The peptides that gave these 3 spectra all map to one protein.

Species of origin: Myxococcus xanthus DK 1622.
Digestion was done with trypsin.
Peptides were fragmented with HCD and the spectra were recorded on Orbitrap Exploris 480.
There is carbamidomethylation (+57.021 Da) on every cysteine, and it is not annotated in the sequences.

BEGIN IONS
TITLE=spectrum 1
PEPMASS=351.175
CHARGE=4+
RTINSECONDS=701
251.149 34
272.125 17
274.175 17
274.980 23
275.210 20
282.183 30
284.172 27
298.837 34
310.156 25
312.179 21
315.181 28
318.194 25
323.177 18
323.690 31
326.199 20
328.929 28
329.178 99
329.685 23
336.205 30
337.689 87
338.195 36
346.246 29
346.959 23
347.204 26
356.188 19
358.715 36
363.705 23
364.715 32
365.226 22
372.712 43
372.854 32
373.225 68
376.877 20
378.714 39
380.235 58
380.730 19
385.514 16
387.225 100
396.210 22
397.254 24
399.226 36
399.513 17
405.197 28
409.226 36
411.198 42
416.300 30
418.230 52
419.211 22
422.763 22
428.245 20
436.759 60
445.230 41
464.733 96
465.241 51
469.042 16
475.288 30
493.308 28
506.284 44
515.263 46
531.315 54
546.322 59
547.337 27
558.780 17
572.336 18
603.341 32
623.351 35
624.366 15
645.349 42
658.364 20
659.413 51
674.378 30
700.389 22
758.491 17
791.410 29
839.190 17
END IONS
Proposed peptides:
1. GIDSTHDEMLRK	99%
Peak annotations: y7(2+) 464.733 | y8(2+) 515.263 | y10(3+) 411.198 | y9(3+) 372.854 | y3 416.300 | y6 791.410 | y4 547.337 | y7(3+) 310.156 | y5-18(2+) 329.685 | y6(2+) 396.210 | y5-18 658.364 | y4(2+) 274.175 | y9(2+) 558.780

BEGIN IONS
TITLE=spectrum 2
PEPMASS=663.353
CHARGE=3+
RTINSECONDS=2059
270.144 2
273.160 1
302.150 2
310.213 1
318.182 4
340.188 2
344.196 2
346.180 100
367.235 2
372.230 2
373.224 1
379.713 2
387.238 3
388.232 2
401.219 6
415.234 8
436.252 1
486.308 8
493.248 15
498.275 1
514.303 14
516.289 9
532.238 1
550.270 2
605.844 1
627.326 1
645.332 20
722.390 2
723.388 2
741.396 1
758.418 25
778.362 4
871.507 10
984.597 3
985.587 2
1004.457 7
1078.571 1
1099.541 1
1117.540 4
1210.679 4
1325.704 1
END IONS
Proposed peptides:
1. FVSSIEDPELILEQNVR	90%
Peak annotations: y6 758.418 | y5 645.332 | y7 871.507 | y4 516.289 | b9 1004.457 | b10 1117.540 | b7 778.362 | y10 1210.679 | y8 984.597 | y3 388.232 | y6(2+) 379.713 | internal-PEL 340.188 | b10-18 1099.541 | y7(2+) 436.252 | y10(2+) 605.844 | y6-17 741.396 | y5-18 627.326 | y4-18 498.275 | y11 1325.704

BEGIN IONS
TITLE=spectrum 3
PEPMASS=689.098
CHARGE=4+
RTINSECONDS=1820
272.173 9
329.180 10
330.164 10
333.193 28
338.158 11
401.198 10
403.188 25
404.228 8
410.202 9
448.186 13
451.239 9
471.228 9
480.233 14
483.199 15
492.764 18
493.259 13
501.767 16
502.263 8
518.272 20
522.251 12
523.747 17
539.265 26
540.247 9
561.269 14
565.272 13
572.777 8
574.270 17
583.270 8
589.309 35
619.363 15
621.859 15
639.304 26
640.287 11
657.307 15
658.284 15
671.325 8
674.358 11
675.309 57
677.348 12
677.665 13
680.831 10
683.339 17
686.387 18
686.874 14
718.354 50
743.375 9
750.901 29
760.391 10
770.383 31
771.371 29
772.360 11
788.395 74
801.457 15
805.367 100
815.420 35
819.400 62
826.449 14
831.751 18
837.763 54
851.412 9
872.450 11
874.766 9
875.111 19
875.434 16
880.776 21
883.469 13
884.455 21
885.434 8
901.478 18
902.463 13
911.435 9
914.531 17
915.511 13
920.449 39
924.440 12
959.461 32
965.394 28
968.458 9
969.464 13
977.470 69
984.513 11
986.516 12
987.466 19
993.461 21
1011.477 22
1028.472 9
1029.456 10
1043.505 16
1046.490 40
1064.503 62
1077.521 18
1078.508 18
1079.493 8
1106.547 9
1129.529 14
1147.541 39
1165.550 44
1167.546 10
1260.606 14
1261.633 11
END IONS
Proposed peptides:
1. LESVDHTAASIEEEAEKIQANELVK	99%
Peak annotations: y23(3+) 837.763 | b17(2+) 920.449 | y14(2+) 815.420 | y13(2+) 750.901 | b10 1011.477 | y24(3+) 880.776 | b10-18 993.461 | y12(2+) 686.387 | y8 914.531 | y11(2+) 621.859 | y7 801.457 | y18(2+) 986.516 | b9 924.440 | b3 330.164 | b11-18 1106.547 | b17-18(2+) 911.435 | b18-17(2+) 968.458

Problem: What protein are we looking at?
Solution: PspA/IM30 family protein (MXAN_5703, Q1D0I2).

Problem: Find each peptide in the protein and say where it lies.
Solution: FVSSIEDPELILEQNVR (16-32), GIDSTHDEMLRK (161-172), LESVDHTAASIEEEAEKIQANELVK (188-212).

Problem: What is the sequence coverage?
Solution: 54 of its 245 residues (22%).